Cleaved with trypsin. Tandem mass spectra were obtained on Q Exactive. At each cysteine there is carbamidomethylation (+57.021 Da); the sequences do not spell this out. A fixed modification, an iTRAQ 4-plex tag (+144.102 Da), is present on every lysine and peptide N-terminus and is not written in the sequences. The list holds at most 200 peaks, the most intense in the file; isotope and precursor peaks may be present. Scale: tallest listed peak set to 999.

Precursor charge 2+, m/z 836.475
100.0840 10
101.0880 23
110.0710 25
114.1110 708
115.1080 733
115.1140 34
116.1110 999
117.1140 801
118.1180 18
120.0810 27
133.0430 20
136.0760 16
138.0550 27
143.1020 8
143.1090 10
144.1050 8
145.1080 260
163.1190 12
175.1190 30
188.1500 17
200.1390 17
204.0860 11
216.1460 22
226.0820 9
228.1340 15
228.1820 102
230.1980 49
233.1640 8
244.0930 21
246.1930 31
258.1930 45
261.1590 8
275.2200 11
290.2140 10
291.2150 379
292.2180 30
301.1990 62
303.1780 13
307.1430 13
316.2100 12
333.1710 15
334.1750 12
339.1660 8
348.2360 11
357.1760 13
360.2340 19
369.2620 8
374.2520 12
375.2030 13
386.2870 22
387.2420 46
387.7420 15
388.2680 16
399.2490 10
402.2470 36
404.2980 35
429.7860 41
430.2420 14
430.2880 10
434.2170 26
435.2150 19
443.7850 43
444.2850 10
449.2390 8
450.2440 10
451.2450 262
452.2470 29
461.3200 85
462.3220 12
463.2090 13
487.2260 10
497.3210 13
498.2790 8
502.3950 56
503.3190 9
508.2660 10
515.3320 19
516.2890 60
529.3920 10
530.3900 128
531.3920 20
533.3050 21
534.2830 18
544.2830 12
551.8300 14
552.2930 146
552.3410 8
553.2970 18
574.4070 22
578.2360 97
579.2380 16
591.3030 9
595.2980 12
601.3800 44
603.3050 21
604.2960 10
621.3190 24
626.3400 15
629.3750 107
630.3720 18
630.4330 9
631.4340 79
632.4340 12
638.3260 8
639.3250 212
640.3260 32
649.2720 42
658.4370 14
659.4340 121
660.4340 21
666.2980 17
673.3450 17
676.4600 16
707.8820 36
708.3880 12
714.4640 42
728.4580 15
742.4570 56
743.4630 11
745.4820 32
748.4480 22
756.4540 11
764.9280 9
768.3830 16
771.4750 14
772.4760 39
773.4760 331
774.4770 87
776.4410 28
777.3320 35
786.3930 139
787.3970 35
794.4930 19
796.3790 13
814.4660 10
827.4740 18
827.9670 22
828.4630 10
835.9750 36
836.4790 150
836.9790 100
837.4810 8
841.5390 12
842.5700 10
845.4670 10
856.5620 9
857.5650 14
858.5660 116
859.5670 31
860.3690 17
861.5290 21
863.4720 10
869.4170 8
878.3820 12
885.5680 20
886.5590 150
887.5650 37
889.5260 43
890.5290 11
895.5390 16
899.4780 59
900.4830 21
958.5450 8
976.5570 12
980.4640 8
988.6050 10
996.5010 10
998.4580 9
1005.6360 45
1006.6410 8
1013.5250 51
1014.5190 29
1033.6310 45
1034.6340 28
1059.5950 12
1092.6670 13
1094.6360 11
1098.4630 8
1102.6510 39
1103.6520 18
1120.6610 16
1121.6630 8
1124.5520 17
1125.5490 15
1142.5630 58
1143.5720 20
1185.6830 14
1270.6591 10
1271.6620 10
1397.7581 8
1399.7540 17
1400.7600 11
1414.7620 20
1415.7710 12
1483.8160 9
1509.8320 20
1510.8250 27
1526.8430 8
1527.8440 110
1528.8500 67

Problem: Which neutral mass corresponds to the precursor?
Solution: The calculation (m/z − 1.00728) × 2 returns 1670.935 Da.

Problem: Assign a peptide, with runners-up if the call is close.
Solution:
- LKENLFSTCK [0.99]

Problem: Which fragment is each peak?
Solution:
291.2150 → y(1)+ +K
451.2450 → y(2)+ +C
552.2930 → y(3)+ +T
639.3250 → y(4)+ +S
786.3930 → y(5)+ +F
899.4780 → y(6)+ +L
450.2440 → y(6)++
1013.5250 → y(7)+ +N
1142.5630 → y(8)+ +E
1414.7620 → y(9)+ +K
707.8820 → y(9)++
258.1930 → b(1)+ +L
530.3900 → b(2)+ +K
659.4340 → b(3)+ +E
773.4760 → b(4)+ +N
886.5590 → b(5)+ +L
443.7850 → b(5)++
1033.6310 → b(6)+ +F
1120.6610 → b(7)+ +S
434.2170 → y(2)-NH3+
534.2830 → y(3)-H2O+
621.3190 → y(4)-H2O+
768.3830 → y(5)-H2O+
996.5010 → y(7)-NH3+
1124.5520 → y(8)-H2O+
756.4540 → b(4)-NH3+
1102.6510 → b(7)-H2O+
551.8300 → b(7)-H2O++
230.1980 → a(1)+
502.3950 → a(2)+
631.4340 → a(3)+
745.4820 → a(4)+
858.5660 → a(5)+
1005.6360 → a(6)+
1092.6670 → a(7)+
827.4740 → precursor-H2O++
827.9670 → precursor-NH3++
836.4790 → precursor++
200.1390 → int NL-CO
226.0820 → int EN-H2O
228.1340 → int NL
233.1640 → int LF-CO
244.0930 → int EN
261.1590 → int LF
339.1660 → int ENL-H2O
357.1760 → int ENL
374.2520 → int KE-CO
375.2030 → int NLF
402.2470 → int KE
449.2390 → int LFST
498.2790 → int KEN-H2O
516.2890 → int KEN
629.3750 → int KENL
120.0810 → imm. F
133.0430 → imm. C(cam)
145.1080 → intact tag
114.1110 → reporter ion
115.1080 → reporter ion
115.1140 → reporter ion
116.1110 → reporter ion
117.1140 → reporter ion
118.1180 → reporter ion iso1
292.2180 → y(1)+ iso1
444.2850 → b(5)++ iso1
452.2470 → y(2)+ iso1
531.3920 → b(2)+ iso1
553.2970 → y(3)+ iso1
632.4340 → a(3)+ iso1
640.3260 → y(4)+ iso1
660.4340 → b(3)+ iso1
708.3880 → y(9)++ iso1
774.4770 → b(4)+ iso1
787.3970 → y(5)+ iso1
828.4630 → precursor-NH3++ iso1
836.9790 → precursor++ iso1
837.4810 → precursor++ iso2
859.5670 → a(5)+ iso1
887.5650 → b(5)+ iso1
900.4830 → y(6)+ iso1
1006.6410 → a(6)+ iso1
1034.6340 → b(6)+ iso1
1103.6520 → b(7)-H2O+ iso1
1121.6630 → b(7)+ iso1
1125.5490 → y(8)-H2O+ iso1
1143.5720 → y(8)+ iso1
1415.7710 → y(9)+ iso1

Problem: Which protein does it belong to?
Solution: A-kinase anchor protein 3 (Akap3, O88987), residues 433 to 442.

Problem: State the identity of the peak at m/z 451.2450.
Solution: m/z 451.2450: y(2)+, the last 2 residues (CK), charge 1+.

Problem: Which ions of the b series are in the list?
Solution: b1, b2, b3, b4, b5, b6 and b7.